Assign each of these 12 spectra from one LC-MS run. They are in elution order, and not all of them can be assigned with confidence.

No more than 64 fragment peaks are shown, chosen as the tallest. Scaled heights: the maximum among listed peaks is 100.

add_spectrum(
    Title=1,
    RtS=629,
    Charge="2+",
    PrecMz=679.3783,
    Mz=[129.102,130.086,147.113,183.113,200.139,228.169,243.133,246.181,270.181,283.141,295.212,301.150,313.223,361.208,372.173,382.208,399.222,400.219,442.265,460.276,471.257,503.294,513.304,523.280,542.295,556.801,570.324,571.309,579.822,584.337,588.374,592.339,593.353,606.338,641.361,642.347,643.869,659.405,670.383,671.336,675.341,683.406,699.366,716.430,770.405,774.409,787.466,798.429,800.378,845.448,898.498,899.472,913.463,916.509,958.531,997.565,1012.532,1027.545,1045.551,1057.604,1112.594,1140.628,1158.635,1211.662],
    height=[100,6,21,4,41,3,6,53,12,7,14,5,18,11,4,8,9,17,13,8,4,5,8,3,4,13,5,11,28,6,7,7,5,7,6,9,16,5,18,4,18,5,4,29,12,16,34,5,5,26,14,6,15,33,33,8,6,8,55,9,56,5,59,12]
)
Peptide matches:
1. GDKVLAVGDEAKR (0.99)
Modified residues: none | Source protein: Cell shape-determining protein MreB (mreB, B2UP08) | Residues: 46-58 | Taxon: Akkermansia muciniphila
Peak labels: {"b3-H2O": 283.141, "b3": 301.150, "b4-H2O": 382.208, "b4": 400.219, "y9-NH3²⁺": 471.257, "y4": 503.294, "b5": 513.304, "b6": 584.337, "y11²⁺": 593.353, "y12-NH3²⁺": 642.347, "y6": 675.341, "b7": 683.406, "y7": 774.409, "y8": 845.448, "y9": 958.531, "y10": 1057.604}
Probable second peptide in the scan: AKLEEAGAKVDVK, 2+, precursor 679.39. Ions: y1 147.113, b2 200.139, y2 246.181, b3 313.223, y3 361.208, b4 442.265, y4 460.276, b5 571.309, y5 588.374, y6 659.405, b7 699.366, y7 716.430, b8 770.405, y8 787.466, b9 898.498, y9 916.509, b10 997.565, y10 1045.551, b11 1112.594, y11 1158.635, b12 1211.662

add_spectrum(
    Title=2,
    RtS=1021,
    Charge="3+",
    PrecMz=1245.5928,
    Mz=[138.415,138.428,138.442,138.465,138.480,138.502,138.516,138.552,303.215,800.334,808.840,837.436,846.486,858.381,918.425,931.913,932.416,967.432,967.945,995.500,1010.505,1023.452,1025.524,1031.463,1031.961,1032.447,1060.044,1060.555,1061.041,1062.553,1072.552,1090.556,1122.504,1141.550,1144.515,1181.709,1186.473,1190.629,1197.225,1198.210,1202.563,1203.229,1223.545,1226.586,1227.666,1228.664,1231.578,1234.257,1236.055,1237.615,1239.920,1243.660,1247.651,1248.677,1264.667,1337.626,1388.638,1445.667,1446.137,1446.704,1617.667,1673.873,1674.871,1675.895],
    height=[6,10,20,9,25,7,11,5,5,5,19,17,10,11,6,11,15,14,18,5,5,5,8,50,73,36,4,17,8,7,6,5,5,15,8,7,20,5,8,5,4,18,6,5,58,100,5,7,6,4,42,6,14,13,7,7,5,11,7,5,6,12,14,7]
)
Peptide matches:
1. NAEQQERHEQHGGDVFAQPETVGGASEGPFNKRK (0.90)
Modified residues: none | Source protein: Uncharacterized protein (Amuc_1129, B2UR70) | Residues: 133-166 | Taxon: Akkermansia muciniphila
Peak labels: {"y2": 303.215, "b14-NH3²⁺": 800.334, "b14²⁺": 808.840, "y16²⁺": 837.436, "y7": 846.486, "b15²⁺": 858.381, "b16²⁺": 931.913, "b16²⁺+i": 932.416, "b17²⁺": 967.432, "y19²⁺": 1010.505, "b18²⁺": 1031.463, "b18²⁺+i": 1031.961, "y20²⁺": 1060.044, "y9": 1062.553, "b9": 1122.504, "b20²⁺": 1144.515, "y11": 1190.629, "b22-NH3²⁺": 1236.055, "precursor-NH3³⁺": 1239.920, "y12": 1247.651, "y16": 1673.873, "y16+i": 1674.871}

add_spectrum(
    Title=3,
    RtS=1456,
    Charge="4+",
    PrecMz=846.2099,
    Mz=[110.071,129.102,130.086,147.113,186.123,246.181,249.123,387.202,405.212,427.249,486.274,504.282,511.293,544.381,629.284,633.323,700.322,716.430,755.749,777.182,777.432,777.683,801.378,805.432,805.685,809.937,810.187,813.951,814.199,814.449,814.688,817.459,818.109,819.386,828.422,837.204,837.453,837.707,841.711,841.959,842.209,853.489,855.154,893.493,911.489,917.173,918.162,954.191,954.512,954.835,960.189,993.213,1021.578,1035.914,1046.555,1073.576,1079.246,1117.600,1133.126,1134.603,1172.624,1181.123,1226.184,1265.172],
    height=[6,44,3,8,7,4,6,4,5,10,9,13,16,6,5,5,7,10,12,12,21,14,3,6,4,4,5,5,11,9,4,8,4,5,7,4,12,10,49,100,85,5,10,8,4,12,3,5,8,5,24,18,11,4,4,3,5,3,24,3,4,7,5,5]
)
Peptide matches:
1. EFKVEADIGKPQIAYRETITAPAHGDGKLVK (0.90)
Modified residues: none | Source protein: Elongation factor G (fusA, B2UMU2) | Residues: 491-521 | Taxon: Akkermansia muciniphila
Peak labels: {"imm(H)": 110.071, "y1-H2O": 129.102, "y1-NH3": 130.086, "y1": 147.113, "GK internal": 186.123, "y2": 246.181, "a2": 249.123, "b3-H2O": 387.202, "b3": 405.212, "y8²⁺": 427.249, "b4-H2O": 486.274, "b4": 504.282, "y10²⁺": 511.293, "y5": 544.381, "b5": 633.323, "y7": 716.430, "y21³⁺": 755.749, "y29⁴⁺": 777.182, "y29⁴⁺+i": 777.432, "y29⁴⁺+2i": 777.683, "b7-H2O": 801.378, "y30⁴⁺": 813.951, "y30⁴⁺+i": 814.199, "y30⁴⁺+2i": 814.449, "y23³⁺": 817.459, "b7": 819.386, "precursor-H2O⁴⁺": 841.711, "precursor-NH3⁴⁺": 841.959, "precursor-NH3⁴⁺+i": 842.209, "y8": 853.489, "y24³⁺": 855.154, "y25³⁺": 893.493, "y26³⁺": 917.173, "y27³⁺": 960.189, "y28³⁺": 993.213, "y10": 1021.578, "y29³⁺": 1035.914, "b30³⁺": 1079.246, "b10": 1117.600, "y21²⁺": 1133.126, "b21-NH3²⁺": 1172.624, "b21²⁺": 1181.123, "b23²⁺": 1265.172}

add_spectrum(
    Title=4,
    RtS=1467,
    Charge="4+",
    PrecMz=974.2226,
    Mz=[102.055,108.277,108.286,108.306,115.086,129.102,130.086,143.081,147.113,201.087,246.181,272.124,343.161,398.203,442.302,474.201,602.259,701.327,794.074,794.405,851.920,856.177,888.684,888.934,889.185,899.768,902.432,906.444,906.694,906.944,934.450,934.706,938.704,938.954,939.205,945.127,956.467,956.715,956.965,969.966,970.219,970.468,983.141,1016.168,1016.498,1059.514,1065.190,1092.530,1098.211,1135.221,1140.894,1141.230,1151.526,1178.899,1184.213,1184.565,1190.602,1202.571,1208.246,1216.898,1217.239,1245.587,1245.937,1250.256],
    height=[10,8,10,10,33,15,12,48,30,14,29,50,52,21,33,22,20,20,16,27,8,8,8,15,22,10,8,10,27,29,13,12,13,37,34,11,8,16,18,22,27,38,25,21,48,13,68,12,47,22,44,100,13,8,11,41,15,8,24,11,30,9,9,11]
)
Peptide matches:
1. AAEAMQVFVNHNSDQGPNGHGYRREESVEIEPVVK (0.90)
Modified residues: none | Source protein: Hyalurononglucosaminidase (Amuc_0052, B2ULA9) | Residues: 415-449 | Taxon: Akkermansia muciniphila
Peak labels: {"imm(E)": 102.055, "a2": 115.086, "y1-H2O": 129.102, "y1-NH3": 130.086, "b2": 143.081, "y1": 147.113, "AE internal": 201.087, "y2": 246.181, "b3": 272.124, "b4": 343.161, "y4": 442.302, "b5": 474.201, "b6": 602.259, "b7": 701.327, "y21³⁺": 794.074, "y21³⁺+i": 794.405, "y32⁴⁺": 906.444, "y32⁴⁺+i": 906.694, "y32⁴⁺+2i": 906.944, "y33⁴⁺": 938.704, "y33⁴⁺+i": 938.954, "y33⁴⁺+2i": 939.205, "y25³⁺": 945.127, "y34⁴⁺": 956.467, "y34⁴⁺+i": 956.715, "y34⁴⁺+2i": 956.965, "precursor-NH3⁴⁺": 969.966, "precursor-NH3⁴⁺+i": 970.219, "precursor-NH3⁴⁺+2i": 970.468, "y26³⁺": 983.141, "y27³⁺": 1016.168, "y27³⁺+i": 1016.498, "y28³⁺": 1065.190, "y29³⁺": 1098.211, "y30³⁺": 1140.894, "y30³⁺+i": 1141.230, "b31³⁺": 1151.526, "y31³⁺": 1184.565, "y21²⁺": 1190.602, "y32³⁺": 1208.246, "b33³⁺": 1216.898, "b33³⁺+i": 1217.239}

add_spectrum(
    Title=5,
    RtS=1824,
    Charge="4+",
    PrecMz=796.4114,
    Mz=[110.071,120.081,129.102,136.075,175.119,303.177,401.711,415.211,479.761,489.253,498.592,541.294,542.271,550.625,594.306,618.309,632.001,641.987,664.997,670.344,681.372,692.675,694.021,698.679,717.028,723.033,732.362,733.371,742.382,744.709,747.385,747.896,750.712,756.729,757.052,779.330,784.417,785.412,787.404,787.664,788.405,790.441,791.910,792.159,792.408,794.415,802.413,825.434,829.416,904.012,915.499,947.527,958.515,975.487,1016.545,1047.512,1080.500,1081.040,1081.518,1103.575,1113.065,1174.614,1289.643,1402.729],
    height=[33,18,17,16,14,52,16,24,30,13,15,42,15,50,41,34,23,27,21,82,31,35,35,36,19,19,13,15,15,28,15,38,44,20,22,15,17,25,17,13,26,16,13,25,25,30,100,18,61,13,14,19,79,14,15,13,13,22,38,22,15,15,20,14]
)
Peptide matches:
1. RRVERGEAPLFNSHMLDASTLPMAENLK (0.90)
Modified residues: none | Source protein: Fructose-bisphosphate aldolase (Amuc_0721, B2UQ23) | Residues: 115-142 | Taxon: Akkermansia muciniphila
Peak labels: {"imm(H)": 110.071, "imm(F)": 120.081, "y1-H2O": 129.102, "y7²⁺": 401.711, "b14³⁺": 550.625, "b15³⁺": 594.306, "b16³⁺": 632.001, "b17³⁺": 670.344, "b18³⁺": 694.021, "b19³⁺": 723.033, "b13-H2O²⁺": 747.896, "precursor-H2O⁴⁺": 791.910, "precursor-NH3⁴⁺": 792.159, "precursor-NH3⁴⁺+i": 792.408, "b21³⁺": 794.415, "y7": 802.413, "b14²⁺": 825.434, "y23³⁺": 829.416, "y8": 915.499, "y9": 1016.545, "y10": 1103.575, "y11": 1174.614, "y12": 1289.643, "y13": 1402.729}

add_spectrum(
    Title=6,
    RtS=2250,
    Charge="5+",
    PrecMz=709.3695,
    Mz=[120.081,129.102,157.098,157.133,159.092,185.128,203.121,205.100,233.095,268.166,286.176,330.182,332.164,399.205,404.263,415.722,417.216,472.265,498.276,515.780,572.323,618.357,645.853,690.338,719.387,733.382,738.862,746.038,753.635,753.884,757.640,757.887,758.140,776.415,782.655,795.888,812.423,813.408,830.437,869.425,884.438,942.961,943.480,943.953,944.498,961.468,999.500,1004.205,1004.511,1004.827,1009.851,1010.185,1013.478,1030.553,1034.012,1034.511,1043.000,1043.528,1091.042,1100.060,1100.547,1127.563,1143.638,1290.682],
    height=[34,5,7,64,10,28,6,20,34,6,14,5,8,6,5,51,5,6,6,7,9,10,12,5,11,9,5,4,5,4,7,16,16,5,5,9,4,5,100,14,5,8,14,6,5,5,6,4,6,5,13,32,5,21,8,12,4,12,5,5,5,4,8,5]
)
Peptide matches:
1. ALTMVPAGKIHDKEEANWNFFLSLPDVDRTK (0.99)
Modified residues: none | Source protein: Pyruvate flavodoxin/ferredoxin oxidoreductase domain protein (Amuc_0799, B2UQ98) | Residues: 780-810 | Taxon: Akkermansia muciniphila
Peak labels: {"imm(F)": 120.081, "y1-H2O": 129.102, "a2": 157.133, "imm(W)": 159.092, "b2": 185.128, "TM-CO internal": 205.100, "TM internal": 233.095, "b3-H2O": 268.166, "b3": 286.176, "TMV internal": 332.164, "b4-H2O": 399.205, "y3": 404.263, "y7²⁺": 415.722, "b4": 417.216, "y8²⁺": 472.265, "b5-H2O": 498.276, "y9²⁺": 515.780, "y10²⁺": 572.323, "y5": 618.357, "y11²⁺": 645.853, "y12²⁺": 719.387, "y6": 733.382, "y13²⁺": 776.415, "y7-H2O": 812.423, "y7-NH3": 813.408, "y7": 830.437, "y26³⁺": 1009.851, "y26³⁺+i": 1010.185, "y9": 1030.553, "y18²⁺": 1091.042, "y10": 1143.638}

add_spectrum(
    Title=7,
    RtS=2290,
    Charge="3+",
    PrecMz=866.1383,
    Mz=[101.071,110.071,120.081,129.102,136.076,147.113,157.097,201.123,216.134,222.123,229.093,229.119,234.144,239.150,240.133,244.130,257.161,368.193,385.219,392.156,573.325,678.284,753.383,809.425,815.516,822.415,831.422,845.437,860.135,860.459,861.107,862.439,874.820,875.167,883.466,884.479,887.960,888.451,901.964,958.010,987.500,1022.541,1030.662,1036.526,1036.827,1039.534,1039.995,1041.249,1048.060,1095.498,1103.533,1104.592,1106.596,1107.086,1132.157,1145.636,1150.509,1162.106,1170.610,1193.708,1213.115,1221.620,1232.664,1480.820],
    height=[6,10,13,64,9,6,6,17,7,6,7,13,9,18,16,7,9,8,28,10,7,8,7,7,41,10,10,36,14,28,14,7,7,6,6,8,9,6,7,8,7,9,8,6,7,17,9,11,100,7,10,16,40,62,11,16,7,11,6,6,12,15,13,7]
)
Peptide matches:
1. QKQPAEFSSLADTYSKPLLIFGR (0.90)
Modified residues: none | Source protein: Serine/threonine protein kinase (Amuc_0589, B2UPE9) | Residues: 792-814 | Taxon: Akkermansia muciniphila
Peak labels: {"a1": 101.071, "b2-H2O²⁺": 120.081, "imm(Y)": 136.076, "b2-H2O": 239.150, "b2-NH3": 240.133, "b2": 257.161, "b3-NH3": 368.193, "b3": 385.219, "y7": 815.516, "precursor-H2O³⁺": 860.135, "precursor-NH3³⁺": 860.459, "y16²⁺": 884.479, "y17²⁺": 958.010, "b18-H2O²⁺": 987.500, "y18²⁺": 1022.541, "y20²⁺": 1106.596, "y21-NH3²⁺": 1162.106, "y21²⁺": 1170.610, "y10": 1193.708, "y13": 1480.820}

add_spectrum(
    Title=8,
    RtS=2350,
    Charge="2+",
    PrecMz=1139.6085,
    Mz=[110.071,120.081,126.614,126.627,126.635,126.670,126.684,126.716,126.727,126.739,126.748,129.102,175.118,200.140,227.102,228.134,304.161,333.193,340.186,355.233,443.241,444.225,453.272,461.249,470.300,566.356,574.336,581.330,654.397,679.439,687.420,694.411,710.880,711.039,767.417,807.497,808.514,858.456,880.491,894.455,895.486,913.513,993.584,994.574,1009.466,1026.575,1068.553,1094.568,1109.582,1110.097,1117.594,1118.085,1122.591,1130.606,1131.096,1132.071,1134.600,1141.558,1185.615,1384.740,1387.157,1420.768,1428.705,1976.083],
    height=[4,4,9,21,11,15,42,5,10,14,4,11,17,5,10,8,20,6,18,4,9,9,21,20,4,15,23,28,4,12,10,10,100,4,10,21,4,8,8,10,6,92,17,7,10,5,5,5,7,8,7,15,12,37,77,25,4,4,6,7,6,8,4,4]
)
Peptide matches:
1. NILTSTLDGLRAEGLYKEER (0.90)
Modified residues: none | Source protein: 2-amino-3-ketobutyrate coenzyme A ligase (kbl, B2ULD3) | Residues: 8-27 | Taxon: Akkermansia muciniphila
Peak labels: {"y1": 175.118, "a2": 200.140, "b2": 228.134, "y2": 304.161, "y12²⁺": 710.880, "b8": 858.456, "precursor-H2O²⁺": 1130.606, "precursor-NH3²⁺": 1131.096, "b13": 1384.740}

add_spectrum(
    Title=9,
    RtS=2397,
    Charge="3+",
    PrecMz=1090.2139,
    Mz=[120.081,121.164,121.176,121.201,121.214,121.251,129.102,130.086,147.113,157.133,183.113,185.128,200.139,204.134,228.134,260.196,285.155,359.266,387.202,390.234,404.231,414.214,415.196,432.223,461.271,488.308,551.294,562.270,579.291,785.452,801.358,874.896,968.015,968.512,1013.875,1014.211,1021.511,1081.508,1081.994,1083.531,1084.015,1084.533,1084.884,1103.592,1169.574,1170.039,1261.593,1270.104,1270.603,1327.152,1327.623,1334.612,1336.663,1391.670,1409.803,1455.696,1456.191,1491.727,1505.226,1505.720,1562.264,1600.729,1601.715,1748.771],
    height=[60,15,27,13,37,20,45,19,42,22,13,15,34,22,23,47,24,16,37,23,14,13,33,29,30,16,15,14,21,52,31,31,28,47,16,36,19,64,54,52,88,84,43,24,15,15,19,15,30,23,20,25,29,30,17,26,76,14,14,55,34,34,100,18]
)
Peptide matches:
1. AIEMGMSTLREDGLRNIYDGNTTIEEVLK (0.90)
Modified residues: none | Source protein: Type II secretion system protein E (Amuc_1585, B2ULL8) | Residues: 522-550 | Taxon: Akkermansia muciniphila
Peak labels: {"y1-H2O": 129.102, "y1-NH3": 130.086, "y1": 147.113, "a2": 157.133, "b2": 185.128, "y2": 260.196, "y3": 359.266, "y4": 488.308, "y17²⁺": 968.015, "y17²⁺+i": 968.512, "b19²⁺": 1083.531, "precursor-NH3³⁺": 1084.533, "y10": 1103.592, "b23-NH3²⁺": 1261.593, "b23²⁺": 1270.104, "b23²⁺+i": 1270.603, "b12": 1334.612, "b26²⁺": 1455.696, "b26²⁺+i": 1456.191, "b27²⁺": 1505.226}

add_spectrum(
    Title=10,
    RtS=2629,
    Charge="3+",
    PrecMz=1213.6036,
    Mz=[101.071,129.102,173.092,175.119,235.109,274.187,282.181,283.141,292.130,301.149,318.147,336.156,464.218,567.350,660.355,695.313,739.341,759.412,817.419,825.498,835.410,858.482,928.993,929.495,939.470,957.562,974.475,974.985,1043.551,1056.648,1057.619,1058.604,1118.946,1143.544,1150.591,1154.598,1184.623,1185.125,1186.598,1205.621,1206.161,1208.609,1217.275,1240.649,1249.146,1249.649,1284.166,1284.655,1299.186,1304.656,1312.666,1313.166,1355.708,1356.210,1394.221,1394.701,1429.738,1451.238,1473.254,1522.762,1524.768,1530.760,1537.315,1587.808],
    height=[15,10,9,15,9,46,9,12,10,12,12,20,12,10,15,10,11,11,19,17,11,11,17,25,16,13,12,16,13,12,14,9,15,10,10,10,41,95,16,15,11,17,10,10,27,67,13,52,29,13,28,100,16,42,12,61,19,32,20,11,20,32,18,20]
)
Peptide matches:
1. ATQYQFLYGPYFLVAPVYQETRADKEGNDVR (0.90)
2. YATMLDSFNVEPSVLDAAYAAQRGGADSITLHVR (0.05)
The fragments do not clearly separate these candidates.
Modified residues: none | Source protein: Glycoside hydrolase family 31 (Amuc_1008, B2UQU9) | Residues: 599-629 | Taxon: Akkermansia muciniphila
Peak labels for the leading candidate: {"imm(Q)": 101.071, "b2": 173.092, "y1": 175.119, "y2": 274.187, "b3-H2O": 283.141, "b3": 301.149, "y6-H2O²⁺": 336.156, "b4": 464.218, "b6": 739.341, "y7": 817.419, "b7-NH3": 835.410, "y17²⁺": 974.475, "y17²⁺+i": 974.985, "y22²⁺": 1284.166, "y23²⁺": 1312.666}

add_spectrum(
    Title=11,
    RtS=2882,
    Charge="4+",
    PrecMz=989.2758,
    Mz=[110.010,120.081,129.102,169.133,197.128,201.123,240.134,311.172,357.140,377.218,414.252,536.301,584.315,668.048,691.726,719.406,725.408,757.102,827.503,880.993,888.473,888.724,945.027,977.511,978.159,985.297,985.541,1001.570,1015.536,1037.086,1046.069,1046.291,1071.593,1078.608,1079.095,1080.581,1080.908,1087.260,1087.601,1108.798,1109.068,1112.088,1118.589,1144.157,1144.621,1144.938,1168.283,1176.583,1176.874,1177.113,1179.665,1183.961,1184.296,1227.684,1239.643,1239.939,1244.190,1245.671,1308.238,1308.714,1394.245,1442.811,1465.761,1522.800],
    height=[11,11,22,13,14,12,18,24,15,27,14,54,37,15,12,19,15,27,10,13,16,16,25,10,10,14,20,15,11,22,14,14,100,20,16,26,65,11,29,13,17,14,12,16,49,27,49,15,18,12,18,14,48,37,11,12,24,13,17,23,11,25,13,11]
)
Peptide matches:
1. VTGFPVNPVLGALAEEHPLSWKEGEPFRVLYFAQR (0.60)
2. something unlisted (0.40)
Peak labels: {"imm(F)": 120.081, "b2": 201.123, "b3-H2O": 240.134, "y25³⁺": 977.511, "y28³⁺": 1080.581, "y28³⁺+i": 1080.908, "y18²⁺": 1112.088, "y29³⁺": 1118.589, "y31³⁺": 1183.961, "y31³⁺+i": 1184.296, "y25²⁺": 1465.761}

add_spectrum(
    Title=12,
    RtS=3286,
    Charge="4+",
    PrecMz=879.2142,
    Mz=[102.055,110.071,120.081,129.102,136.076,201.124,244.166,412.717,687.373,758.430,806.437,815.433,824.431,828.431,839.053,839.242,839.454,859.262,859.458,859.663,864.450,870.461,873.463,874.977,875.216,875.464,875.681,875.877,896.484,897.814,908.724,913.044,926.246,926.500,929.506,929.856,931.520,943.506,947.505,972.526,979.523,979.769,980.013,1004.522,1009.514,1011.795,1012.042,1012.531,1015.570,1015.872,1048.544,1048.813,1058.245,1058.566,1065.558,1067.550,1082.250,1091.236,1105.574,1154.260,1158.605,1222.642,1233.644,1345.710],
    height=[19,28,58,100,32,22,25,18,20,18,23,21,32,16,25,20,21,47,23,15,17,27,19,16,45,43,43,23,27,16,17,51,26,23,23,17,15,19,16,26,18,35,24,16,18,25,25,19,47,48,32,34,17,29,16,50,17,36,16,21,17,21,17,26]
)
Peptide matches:
1. RIYLEMLEKEGMQPIREVVEFVHSLGDAPK (0.60)
2. something unlisted (0.40)
Peak labels: {"imm(E)": 102.055, "imm(H)": 110.071, "imm(F)": 120.081, "y1-H2O": 129.102, "imm(Y)": 136.076, "y2": 244.166, "y8²⁺": 412.717, "y7": 687.373, "b6": 806.437, "b20³⁺": 815.433, "y8": 824.431, "b21³⁺": 864.450, "b8": 1048.544, "y19-H2O²⁺": 1067.550, "b20²⁺": 1222.642, "y22²⁺": 1233.644, "b22²⁺": 1345.710}

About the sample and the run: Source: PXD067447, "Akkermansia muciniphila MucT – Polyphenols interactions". Species: Akkermansia muciniphila ATCC BAA-835. The sample: strain: MucT (ATCC BAA-835); material: cells; medium: basal medium; treatment: vehicle control; time: 21 h. Digestion enzyme: trypsin. The instrument was Orbitrap Exploris 480, and the fragmentation method was HCD.